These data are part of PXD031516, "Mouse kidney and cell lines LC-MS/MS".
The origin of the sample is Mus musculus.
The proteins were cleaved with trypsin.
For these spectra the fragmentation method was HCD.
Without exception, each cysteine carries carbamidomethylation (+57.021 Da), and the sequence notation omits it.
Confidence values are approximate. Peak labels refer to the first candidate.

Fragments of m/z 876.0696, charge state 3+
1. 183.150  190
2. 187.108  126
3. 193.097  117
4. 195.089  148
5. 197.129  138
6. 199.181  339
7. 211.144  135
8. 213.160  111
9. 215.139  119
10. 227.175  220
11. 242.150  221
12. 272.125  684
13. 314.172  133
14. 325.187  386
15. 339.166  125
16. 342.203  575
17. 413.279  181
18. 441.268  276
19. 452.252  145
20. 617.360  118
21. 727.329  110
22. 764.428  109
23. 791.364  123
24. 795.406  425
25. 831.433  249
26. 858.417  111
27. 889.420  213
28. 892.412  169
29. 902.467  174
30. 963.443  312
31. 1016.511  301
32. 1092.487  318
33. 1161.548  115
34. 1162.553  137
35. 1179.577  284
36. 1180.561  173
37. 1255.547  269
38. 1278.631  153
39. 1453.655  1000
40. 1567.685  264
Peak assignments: 339.166 [y5^2] | 791.364 [y6 +N] | 892.412 [y7 +T] | 963.443 [y8 +A] | 1092.487 [y9 +E] | 1255.547 [y10 +Y] | 1453.655 [y12 +PT] | 727.329 [y12^2] | 1567.685 [y13 +N] | 889.420 [y15^2 +PI] | 272.125 [b3 +AAE] | 314.172 [internal AEI] | 325.187 [internal PIN]
First choice: AAEIGYEDPINPTYEATNAMYHR (prob. 90%)
Mass error: +2.4 ppm | Cleavages seen: 10 of 22 | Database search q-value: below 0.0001 | Protein match: Proline dehydrogenase 1, mitochondrial (Prodh, Q9WU79) | Protein positions: 453-475 | Species: Mus musculus